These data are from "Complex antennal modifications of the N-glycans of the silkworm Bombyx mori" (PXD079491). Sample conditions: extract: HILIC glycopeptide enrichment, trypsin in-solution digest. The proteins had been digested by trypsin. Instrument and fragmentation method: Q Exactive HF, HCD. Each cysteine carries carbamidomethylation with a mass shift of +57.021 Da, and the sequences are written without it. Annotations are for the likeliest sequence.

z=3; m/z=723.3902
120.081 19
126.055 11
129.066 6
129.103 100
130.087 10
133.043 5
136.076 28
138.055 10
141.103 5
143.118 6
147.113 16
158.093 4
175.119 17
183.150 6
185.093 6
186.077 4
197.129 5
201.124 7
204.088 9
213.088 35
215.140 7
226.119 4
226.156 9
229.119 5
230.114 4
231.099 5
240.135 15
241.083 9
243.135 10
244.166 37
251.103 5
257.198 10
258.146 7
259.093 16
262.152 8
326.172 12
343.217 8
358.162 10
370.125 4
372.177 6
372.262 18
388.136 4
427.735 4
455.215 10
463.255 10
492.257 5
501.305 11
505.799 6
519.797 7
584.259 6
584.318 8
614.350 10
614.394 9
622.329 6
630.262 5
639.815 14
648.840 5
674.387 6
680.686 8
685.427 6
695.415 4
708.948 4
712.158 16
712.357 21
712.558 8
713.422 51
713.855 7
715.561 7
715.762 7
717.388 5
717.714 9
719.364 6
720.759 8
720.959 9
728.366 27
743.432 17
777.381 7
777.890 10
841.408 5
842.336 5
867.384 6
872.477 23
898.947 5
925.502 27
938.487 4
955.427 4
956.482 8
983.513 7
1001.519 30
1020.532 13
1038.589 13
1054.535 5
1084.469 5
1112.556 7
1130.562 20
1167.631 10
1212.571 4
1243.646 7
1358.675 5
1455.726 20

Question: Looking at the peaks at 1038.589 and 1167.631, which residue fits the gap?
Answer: Observed 129.042, residue mass 129.043, matched to glutamate (E).

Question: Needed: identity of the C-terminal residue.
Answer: Lysine, written K.

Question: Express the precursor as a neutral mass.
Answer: Using (m/z − 1.00728) × 3, the mass is 2167.149 Da.

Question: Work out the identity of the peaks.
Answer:
  129.103 b2 2+
  130.087 y1-NH3
  147.113 y1
  185.093 int(PD-CO)
  197.129 int(VP)
  201.124 int(EV-CO)
  213.088 int(PD)
  215.140 int(LE-CO)
  226.156 y2-H2O
  229.119 int(EV)
  231.099 int(EE-CO)
  241.083 int(EE-H2O)
  243.135 int(LE)
  244.166 y2
  257.198 b2
  258.146 b4 2+
  259.093 int(EE)
  326.172 int(PDL)
  358.162 int(EEV)
  370.125 int(EEE-H2O)
  372.177 int(LEE)
  372.262 y3
  388.136 int(EEE)
  427.735 y7-H2O 2+
  455.215 int(PDLE)
  463.255 b8 2+
  492.257 y8-H2O 2+
  501.305 y4
  519.797 b9 2+
  584.259 int(PDLEE)
  584.318 b10 2+
  614.350 b5
  614.394 y5
  622.329 y10 2+
  648.840 b11 2+
  680.686 y17 3+
  685.427 a6
  695.415 b6-H2O
  713.422 b6
  717.388 precursor-H2O 3+
  717.714 precursor-NH3 3+
  719.364 y12-H2O 2+
  728.366 y12 2+
  743.432 y6
  777.890 b13 2+
  872.477 y7
  898.947 b15 2+
  925.502 b8
  956.482 y16 2+
  983.513 y8-H2O
  1001.519 y8
  1020.532 y17 2+
  1038.589 b9
  1112.556 y9-H2O
  1130.562 y9
  1167.631 b10
  1243.646 y10
  1358.675 y11
  1455.726 y12

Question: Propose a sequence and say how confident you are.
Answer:
#1 KKEEVVPDLEEEELEKPK: 99%